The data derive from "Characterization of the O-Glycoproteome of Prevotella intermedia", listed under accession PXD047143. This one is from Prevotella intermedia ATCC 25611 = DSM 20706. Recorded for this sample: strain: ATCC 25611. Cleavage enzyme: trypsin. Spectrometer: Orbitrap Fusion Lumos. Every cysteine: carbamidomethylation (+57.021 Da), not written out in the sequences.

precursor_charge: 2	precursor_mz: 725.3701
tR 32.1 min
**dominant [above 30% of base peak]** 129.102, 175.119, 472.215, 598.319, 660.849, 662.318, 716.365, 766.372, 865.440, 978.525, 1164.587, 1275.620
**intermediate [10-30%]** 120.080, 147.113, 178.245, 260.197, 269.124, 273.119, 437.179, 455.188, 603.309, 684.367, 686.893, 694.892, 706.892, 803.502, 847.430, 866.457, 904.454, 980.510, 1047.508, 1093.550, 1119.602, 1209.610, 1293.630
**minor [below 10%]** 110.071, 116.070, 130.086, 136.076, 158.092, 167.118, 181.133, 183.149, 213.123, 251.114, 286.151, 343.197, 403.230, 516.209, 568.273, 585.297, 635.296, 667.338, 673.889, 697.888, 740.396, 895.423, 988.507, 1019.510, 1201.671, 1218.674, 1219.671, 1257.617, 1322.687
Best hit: ERADIVYGE(me)IDR, 0.90
Molecular formula: C62H100N18O22; Theoretical neutral mass: 1448.7260 Da; Share of listed intensity explained: 59%; Bonds covered: 10 of 11; Protein match: Phosphoserine aminotransferase (serC, A0A2D3L5L3); Taxon: Prevotella intermedia; Neutral mass: 1448.726 Da
Matched peaks:
175.119 → y1
403.230 → y3
603.309 → y5
766.372 → y6
865.440 → y7
978.525 → y8
1093.550 → y9
1164.587 → y10
660.849 → y11^2+
286.151 → b2
472.215 → b4
585.297 → b5
684.367 → b6
847.430 → b7
904.454 → b8
1047.508 → b9
1275.620 → b11
158.092 → y1-NH3
273.119 → y2-NH3
269.124 → b2-NH3
455.188 → b4-NH3
568.273 → b5-NH3
667.338 → b6-NH3
1257.617 → b11-H2O
1019.510 → a9
716.365 → precursor-H2O^2+
136.076 → imm Y